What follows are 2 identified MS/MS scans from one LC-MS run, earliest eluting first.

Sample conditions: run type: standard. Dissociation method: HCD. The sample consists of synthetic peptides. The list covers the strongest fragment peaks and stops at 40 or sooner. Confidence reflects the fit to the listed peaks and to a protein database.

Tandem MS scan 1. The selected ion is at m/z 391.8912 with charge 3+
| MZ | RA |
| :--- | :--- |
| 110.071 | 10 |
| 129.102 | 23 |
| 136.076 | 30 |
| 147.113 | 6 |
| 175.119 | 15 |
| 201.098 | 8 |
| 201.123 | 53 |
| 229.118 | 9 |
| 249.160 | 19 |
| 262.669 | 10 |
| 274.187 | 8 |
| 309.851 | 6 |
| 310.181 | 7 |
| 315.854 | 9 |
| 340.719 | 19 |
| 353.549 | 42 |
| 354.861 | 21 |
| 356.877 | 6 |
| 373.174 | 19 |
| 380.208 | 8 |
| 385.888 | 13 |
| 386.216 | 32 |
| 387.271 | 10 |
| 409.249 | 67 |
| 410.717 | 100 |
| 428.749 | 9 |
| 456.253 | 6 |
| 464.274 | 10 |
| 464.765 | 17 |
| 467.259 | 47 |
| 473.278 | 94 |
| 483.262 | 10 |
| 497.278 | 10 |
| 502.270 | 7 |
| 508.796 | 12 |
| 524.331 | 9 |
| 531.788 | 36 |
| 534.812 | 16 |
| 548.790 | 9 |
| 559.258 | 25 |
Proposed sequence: DLQHRHIVR (confident)
Bond coverage: 8 of 8
Annotation: 175.119 y1; 274.187 y2; 387.271 y3; 524.331 y4; 262.669 y4++; 340.719 y5++; 409.249 y6++; 473.278 y7++; 315.854 y7+++; 353.549 y8+++; 229.118 b2; 464.765 y7-NH3++; 201.123 a2; 385.888 prec-H2O+++; 386.216 prec-NH3+++; 110.071 imm H

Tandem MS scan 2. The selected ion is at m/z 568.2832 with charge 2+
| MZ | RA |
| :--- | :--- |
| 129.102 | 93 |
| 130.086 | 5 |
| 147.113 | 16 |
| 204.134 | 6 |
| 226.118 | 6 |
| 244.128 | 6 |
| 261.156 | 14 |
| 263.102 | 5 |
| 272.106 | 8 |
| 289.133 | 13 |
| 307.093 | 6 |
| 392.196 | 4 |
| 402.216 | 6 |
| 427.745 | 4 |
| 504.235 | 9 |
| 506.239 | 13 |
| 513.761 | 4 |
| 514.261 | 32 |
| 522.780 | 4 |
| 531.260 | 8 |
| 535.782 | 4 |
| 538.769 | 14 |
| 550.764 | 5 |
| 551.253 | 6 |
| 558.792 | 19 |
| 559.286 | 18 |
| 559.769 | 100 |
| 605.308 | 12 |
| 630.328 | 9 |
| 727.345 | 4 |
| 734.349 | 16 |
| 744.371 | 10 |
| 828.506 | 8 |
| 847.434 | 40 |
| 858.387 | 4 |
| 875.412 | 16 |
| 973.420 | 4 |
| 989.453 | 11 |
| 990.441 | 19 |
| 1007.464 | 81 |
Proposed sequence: KC(+57.02)LEVNMNK (confident)
Bond coverage: 8 of 8
Annotation: 147.113 y1; 261.156 y2; 392.196 y3; 506.239 y4; 605.308 y5; 734.349 y6; 847.434 y7; 1007.464 y8; 504.235 y8++; 289.133 b2; 402.216 b3; 531.260 b4; 630.328 b5; 744.371 b6; 875.412 b7; 989.453 b8; 129.102 y1-H2O; 130.086 y1-NH3; 244.128 y2-NH3; 990.441 y8-NH3; 272.106 b2-NH3; 727.345 b6-NH3; 858.387 b7-NH3; 559.769 prec-NH3++